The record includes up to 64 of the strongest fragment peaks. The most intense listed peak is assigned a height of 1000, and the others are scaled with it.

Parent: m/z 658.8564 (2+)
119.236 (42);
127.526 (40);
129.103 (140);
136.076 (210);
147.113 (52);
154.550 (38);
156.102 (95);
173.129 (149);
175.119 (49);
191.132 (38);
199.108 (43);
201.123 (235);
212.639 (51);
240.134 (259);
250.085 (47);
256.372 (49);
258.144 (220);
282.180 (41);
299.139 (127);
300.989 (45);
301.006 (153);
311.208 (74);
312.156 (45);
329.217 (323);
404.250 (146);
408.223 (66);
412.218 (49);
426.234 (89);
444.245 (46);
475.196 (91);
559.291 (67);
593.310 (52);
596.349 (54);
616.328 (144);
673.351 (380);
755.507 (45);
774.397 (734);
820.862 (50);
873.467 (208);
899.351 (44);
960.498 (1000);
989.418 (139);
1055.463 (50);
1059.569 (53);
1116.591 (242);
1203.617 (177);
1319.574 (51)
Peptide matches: {"LSGVSVTGPDGK(lac)K": "highly likely"}
Molecular formula: C56H97N15O21
Calculated monoisotopic mass: 1315.6983 Da
Bond coverage: 10 of 12
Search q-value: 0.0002
Order not fixed by the main ion series: P9-D10, G11-K12
Peak identities: y1-H2O = 129.103, y1 = 147.113, a2 = 173.129, b2 = 201.123, b3-H2O = 240.134, b3 = 258.144, y2-H2O = 329.217, y3 = 404.250, b5-H2O = 426.234, b5 = 444.245, y12-H2O^2 = 593.310, y5 = 616.328, y6 = 673.351, y7 = 774.397, y8 = 873.467, y9 = 960.498, y10 = 1059.569, y11 = 1116.591, y12 = 1203.617

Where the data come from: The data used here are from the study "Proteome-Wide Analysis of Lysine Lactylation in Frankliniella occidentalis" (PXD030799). Sample from Frankliniella sp. BIOUG14947-G11. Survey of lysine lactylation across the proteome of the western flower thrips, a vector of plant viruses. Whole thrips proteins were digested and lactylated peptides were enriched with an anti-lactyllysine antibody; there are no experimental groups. Recorded for this sample: material: whole insect; extract: anti-lactyllysine immunoaffinity enrichment. Protease used: trypsin. Instrument: Q Exactive HF; fragmentation: HCD.